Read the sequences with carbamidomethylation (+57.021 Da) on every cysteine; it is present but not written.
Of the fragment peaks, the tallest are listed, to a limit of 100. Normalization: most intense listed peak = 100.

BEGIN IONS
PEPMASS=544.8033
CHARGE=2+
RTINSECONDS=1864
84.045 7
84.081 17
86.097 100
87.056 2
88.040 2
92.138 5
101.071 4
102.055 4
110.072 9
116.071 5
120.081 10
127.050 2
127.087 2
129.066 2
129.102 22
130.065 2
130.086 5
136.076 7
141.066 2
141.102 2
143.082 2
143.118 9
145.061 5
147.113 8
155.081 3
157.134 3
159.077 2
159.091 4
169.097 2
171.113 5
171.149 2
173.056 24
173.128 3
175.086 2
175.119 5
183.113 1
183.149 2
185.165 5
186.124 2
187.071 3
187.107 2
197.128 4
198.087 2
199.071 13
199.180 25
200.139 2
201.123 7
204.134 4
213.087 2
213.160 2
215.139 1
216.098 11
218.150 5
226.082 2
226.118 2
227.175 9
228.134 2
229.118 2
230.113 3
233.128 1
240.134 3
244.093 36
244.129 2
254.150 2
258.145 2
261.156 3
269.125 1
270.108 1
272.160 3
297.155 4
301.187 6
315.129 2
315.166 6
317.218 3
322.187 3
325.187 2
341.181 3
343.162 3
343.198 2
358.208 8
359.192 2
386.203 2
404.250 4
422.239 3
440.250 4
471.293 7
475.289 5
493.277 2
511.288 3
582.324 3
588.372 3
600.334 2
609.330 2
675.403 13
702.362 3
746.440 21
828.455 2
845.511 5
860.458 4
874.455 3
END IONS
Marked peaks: {"84.081": "imm. K-NH3", "86.097": "imm. L/I", "88.040": "a1+", "101.071": "internal GA-CO", "129.066": "internal GA", "129.102": "y1-H2O+", "130.086": "y1-NH3+", "141.066": "internal AS-H2O", "143.118": "internal AV-CO", "145.061": "a2+", "147.113": "y1+", "159.077": "internal AS", "169.097": "internal SV-H2O", "171.113": "internal AV", "173.056": "b2+", "187.107": "internal SV", "200.139": "y2-H2O+", "201.123": "y2-NH3+", "216.098": "a3+", "218.150": "y2+", "226.082": "b3-H2O+", "228.134": "internal GAV", "240.134": "internal VAS-H2O", "244.093": "b3+", "254.150": "internal ASL-H2O", "258.145": "internal VAS", "272.160": "internal ASL", "315.166": "a4+", "317.218": "y3+", "343.162": "b4+", "343.198": "internal ASLA", "359.192": "internal SLAS", "404.250": "y4+", "475.289": "y5+", "588.372": "y6+", "675.403": "y7+", "746.440": "y8+", "845.511": "y9+"}
Match: N(+0.98)GAVASLASVAK
Estimated confidence: almost certain, 98%
Modifications: deamidation on N1 | Chemical formula: C46H81N13O17 | Share of listed intensity explained: 60% | Bonds covered: 10 of 11 | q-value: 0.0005 | Organism: Roseburia intestinalis | Observed mass: 1087.592 Da | Order not fixed by the main ion series: N1-G2

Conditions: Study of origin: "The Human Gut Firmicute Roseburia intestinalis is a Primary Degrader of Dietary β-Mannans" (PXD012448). The sample analysed here came from Roseburia intestinalis L1-82. The study asks how the gut Firmicute Roseburia intestinalis degrades dietary β-mannans. Cultures grown on YCFA with glucose or acetylated galactoglucomannan (AcGGM) as sole carbon source were compared by label-free proteomics of gel-fractionated proteins. Sample details: strain: L1-82; genome: PRJNA30005; medium: YCFA with 0.5% acetylated galactoglucomannan; time: mid-exponential phase. Digestion: trypsin. Instrument and fragmentation method: Q Exactive, HCD.